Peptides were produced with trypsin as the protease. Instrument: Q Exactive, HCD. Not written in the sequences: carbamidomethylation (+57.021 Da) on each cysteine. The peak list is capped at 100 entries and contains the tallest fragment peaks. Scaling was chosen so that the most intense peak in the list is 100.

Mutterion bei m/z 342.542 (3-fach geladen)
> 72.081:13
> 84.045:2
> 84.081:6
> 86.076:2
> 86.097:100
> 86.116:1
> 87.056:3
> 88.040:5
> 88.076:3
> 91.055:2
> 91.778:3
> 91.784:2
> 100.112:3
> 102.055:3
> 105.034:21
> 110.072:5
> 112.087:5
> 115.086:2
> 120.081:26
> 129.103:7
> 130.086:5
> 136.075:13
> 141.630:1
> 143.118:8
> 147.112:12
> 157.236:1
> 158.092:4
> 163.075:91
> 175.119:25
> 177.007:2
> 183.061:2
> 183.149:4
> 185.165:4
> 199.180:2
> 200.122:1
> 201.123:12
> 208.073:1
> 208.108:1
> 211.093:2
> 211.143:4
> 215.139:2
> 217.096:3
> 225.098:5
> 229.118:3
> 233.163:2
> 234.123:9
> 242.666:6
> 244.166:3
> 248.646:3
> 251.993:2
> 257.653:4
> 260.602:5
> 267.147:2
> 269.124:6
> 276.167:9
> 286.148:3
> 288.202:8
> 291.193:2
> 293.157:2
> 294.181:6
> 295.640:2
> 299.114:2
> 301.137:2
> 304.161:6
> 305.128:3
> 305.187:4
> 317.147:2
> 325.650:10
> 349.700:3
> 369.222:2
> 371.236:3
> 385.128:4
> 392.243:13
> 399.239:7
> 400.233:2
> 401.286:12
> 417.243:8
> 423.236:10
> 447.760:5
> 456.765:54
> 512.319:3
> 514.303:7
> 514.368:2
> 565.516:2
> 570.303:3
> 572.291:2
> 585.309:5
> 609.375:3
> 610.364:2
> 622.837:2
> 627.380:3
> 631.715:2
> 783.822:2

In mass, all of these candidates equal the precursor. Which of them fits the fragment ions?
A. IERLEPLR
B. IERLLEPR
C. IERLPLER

C
In terms of matched b and y ions, the counts are 10 for A, 9 for B and 13 for C.

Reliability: almost certain
Ion assignments: 84.045 (imm E-H2O); 86.097 (imm L/I); 102.055 (imm E); 112.087 (imm R-NH3); 158.092 (y1-NH3); 175.119 (y1); 200.122 (b3++); 215.139 (a2); 248.646 (y4-H2O++); 257.653 (y4++); 286.148 (y2-H2O); 304.161 (y2); 305.187 (b5++); 371.236 (a3); 392.243 (y6++); 399.239 (b3); 417.243 (y3); 447.760 (y7-H2O++); 456.765 (y7++); 512.319 (b4); 514.303 (y4); 609.375 (b5); 610.364 (y5-NH3); 627.380 (y5)